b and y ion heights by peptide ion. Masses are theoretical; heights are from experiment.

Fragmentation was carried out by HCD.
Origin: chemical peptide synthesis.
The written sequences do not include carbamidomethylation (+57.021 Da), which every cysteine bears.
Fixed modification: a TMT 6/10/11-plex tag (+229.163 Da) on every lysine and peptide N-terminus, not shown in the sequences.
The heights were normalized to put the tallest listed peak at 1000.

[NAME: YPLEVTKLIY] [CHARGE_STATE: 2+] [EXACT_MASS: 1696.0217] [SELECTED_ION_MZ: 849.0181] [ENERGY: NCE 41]
m/z,INTENSITY,assignment
393.234,1000,b1
490.286,100,b2
603.370,130,b3
604.379,20,y8^2
645.397,350,b7^2
701.939,170,b8^2
732.413,420,b4
758.481,40,b9^2
765.507,150,y4
831.481,190,b5
866.555,190,y5
932.529,110,b6
965.623,120,y6
1094.666,70,y7
1207.750,40,y8
1304.803,240,y9

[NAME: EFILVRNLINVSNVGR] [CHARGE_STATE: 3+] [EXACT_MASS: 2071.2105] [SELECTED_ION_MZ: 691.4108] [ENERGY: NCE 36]
m/z,INTENSITY,assignment
175.119,690,y1
232.140,120,y2
359.213,380,b1
445.252,90,y4
494.313,470,b6^2
506.281,300,b2
532.284,400,y5
551.335,230,b7^2
607.877,320,b8^2
619.365,620,b3
621.357,90,y11^2
631.352,280,y6
664.419,380,b9^2
670.891,120,y12^2
721.440,890,b10^2
727.434,170,y13^2
732.449,840,b4
745.395,1000,y7
770.974,320,b11^2
783.976,260,y14^2
814.490,450,b12^2
831.518,340,b5
857.510,820,y15^2
858.479,710,y8
871.512,910,b13^2
921.046,220,b14^2
949.557,400,b15^2
971.563,410,y9
1085.606,680,y10
1327.830,30,b9
1742.016,20,b13

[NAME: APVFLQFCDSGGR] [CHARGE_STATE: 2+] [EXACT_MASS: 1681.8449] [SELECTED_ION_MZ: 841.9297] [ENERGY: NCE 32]
m/z,INTENSITY,assignment
175.119,70,y1
289.162,30,y3
301.207,1000,b1
376.194,680,y4
398.260,50,b2
491.221,40,y5
497.328,160,b3
644.397,200,b4
651.252,50,y6
691.830,90,y12^2
757.481,140,b5
798.320,110,y7
885.540,140,b6
926.378,120,y8
1032.608,60,b7
1039.463,120,y9
1186.531,160,y10
1192.639,20,b8
1285.599,40,y11
1307.666,160,b9
1382.652,760,y12
1394.698,10,b10
1508.740,30,b12

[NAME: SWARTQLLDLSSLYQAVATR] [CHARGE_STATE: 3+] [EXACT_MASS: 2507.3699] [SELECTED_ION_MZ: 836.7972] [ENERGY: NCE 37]
m/z,INTENSITY,assignment
175.119,306,y1
276.167,56,y2
317.202,83,b1
347.204,83,y3
365.714,56,b4^2
416.237,28,b5^2
446.272,28,y4
480.267,83,b6^2
517.309,111,y5
536.809,111,b7^2
574.319,56,b3
593.351,111,b8^2
645.368,111,y6
650.864,1000,b9^2
707.406,139,b10^2
750.922,111,b11^2
794.438,250,b12^2
808.431,222,y7
831.467,167,b5
850.980,222,b13^2
921.515,83,y8
932.512,111,b14^2
996.541,83,b15^2
1008.547,83,y9
1032.060,56,b16^2
1095.579,167,y10
1096.595,83,y19^2
1167.636,56,b19^2
1208.663,250,y11
1323.690,83,y12
1436.774,56,y13

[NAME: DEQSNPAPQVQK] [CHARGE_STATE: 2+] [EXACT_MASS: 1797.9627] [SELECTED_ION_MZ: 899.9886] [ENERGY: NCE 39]
m/z,INTENSITY,assignment
345.197,340,b1
376.276,410,y1
474.240,320,b2
504.334,370,y2
599.343,30,y9^2
602.298,310,b3
603.403,260,y3
689.330,260,b4
731.461,50,y4
803.373,760,b5
828.514,1000,y5
899.551,130,y6
900.426,190,b6
971.463,350,b7
996.604,370,y7
1110.647,40,y8
1196.574,50,b9
1197.679,40,y9
1295.643,30,b10
1325.737,10,y10
1423.702,20,b11
1454.780,10,y11

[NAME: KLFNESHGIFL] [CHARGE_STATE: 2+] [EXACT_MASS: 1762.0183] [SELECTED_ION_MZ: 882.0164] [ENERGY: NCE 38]
m/z,INTENSITY,assignment
279.170,50,y2
545.837,260,b5^2
586.335,40,y5
587.428,130,b1
589.353,360,b6^2
657.882,410,b7^2
686.393,1000,b8^2
700.512,50,b2
742.935,140,b9^2
816.469,40,b10^2
847.581,40,b3
961.624,60,b4
1090.666,100,b5
1177.698,120,b6

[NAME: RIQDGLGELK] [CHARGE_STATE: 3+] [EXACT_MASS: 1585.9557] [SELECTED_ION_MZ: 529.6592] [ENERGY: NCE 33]
m/z,INTENSITY,assignment
193.639,40,b1^2
245.184,30,y2^2
250.181,20,b2^2
314.211,40,b3^2
371.724,1000,b4^2
376.276,380,y1
386.271,10,b1
400.235,180,b5^2
456.777,230,b6^2
485.288,140,b7^2
489.360,420,y2
499.355,10,b2
549.809,400,b8^2
606.351,110,b9^2
618.402,100,y3
627.414,20,b3
675.424,360,y4
742.441,50,b4
788.508,20,y5
799.462,30,b5
845.529,270,y6
912.546,30,b6
960.556,20,y7
1098.610,40,b8

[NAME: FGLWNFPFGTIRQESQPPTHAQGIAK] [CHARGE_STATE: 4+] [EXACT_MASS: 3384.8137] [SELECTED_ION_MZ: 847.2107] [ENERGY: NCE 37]
m/z,INTENSITY,assignment
376.276,120,y1
377.239,30,b1
447.313,120,y2
477.290,50,y7^2
547.344,70,b3
560.397,40,y3
574.311,40,y14^3
617.418,170,y4
624.867,150,y10^2
733.423,50,b4
745.477,140,y5
816.514,150,y6
833.459,20,b12^2
847.466,1000,b5
857.443,40,b20^3
881.122,20,b21^3
923.808,30,b22^3
962.009,20,b14^2
994.535,60,b6
995.555,40,y16^2
1005.525,50,b15^2
1069.555,170,b16^2
1196.650,30,y20^2
1217.131,40,b19^2

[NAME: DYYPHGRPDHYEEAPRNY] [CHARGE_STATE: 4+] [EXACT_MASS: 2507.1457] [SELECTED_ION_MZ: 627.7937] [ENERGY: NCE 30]
m/z,INTENSITY,assignment
275.143,45,y4^2
345.197,182,b1
444.217,773,b9^3
453.221,45,b5^2
489.904,409,b10^3
508.260,318,b2
521.235,45,y8^2
544.258,227,b11^3
549.278,409,y4
559.783,45,b7^2
587.272,909,b12^3
589.765,91,y9^2
613.284,182,y15^3
620.315,364,y5
630.287,409,b13^3
653.966,227,b14^3
665.823,818,b9^2
671.324,409,b3
734.352,1000,b10^2
749.358,500,y6
802.366,273,y13^2
870.896,136,y14^2
878.400,409,y7
919.422,136,y15^2
1041.464,91,y8
1178.522,136,y9